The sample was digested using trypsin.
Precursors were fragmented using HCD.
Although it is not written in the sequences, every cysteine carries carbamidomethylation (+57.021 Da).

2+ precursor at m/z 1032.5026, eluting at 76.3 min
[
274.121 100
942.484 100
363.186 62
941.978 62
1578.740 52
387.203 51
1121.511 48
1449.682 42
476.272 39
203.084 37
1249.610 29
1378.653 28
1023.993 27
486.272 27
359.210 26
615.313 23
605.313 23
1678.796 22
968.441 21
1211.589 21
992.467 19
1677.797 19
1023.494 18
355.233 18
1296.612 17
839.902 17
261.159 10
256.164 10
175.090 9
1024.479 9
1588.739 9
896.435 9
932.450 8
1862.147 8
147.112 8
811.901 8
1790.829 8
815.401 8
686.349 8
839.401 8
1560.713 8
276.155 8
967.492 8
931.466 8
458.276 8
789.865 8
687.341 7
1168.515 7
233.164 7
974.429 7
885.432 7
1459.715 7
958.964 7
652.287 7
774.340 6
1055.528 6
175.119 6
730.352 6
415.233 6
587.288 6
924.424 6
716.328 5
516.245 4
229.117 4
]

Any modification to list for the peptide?
No modifications to list.

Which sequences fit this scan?
MAALVEAEKECNLELSEK (0.99)

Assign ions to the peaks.
y1 (147.112), a2 (175.090), b2 (203.084), int. VE (229.117), int. AAL (256.164), b3 (274.121), y2 (276.155), int. AALV (355.233), a4 (359.210), y3 (363.186), b4 (387.203), a5 (458.276), y4 (476.272), b5 (486.272), y5 (605.313), b6 (615.313), b7 (686.349), b13^2+ (730.352), y13^2+ (789.865), b8 (815.401), y14^2+ (839.401), y16^2+ (931.466), y8 (992.467), precursor-H2O^2+ (1023.494), precursor-NH3^2+ (1023.993), y9 (1121.511), y10 (1249.610), y11 (1378.653), y12 (1449.682), y13-H2O (1560.713), y13 (1578.740), b14 (1588.739), y14 (1677.797), y14 isotope (1678.796)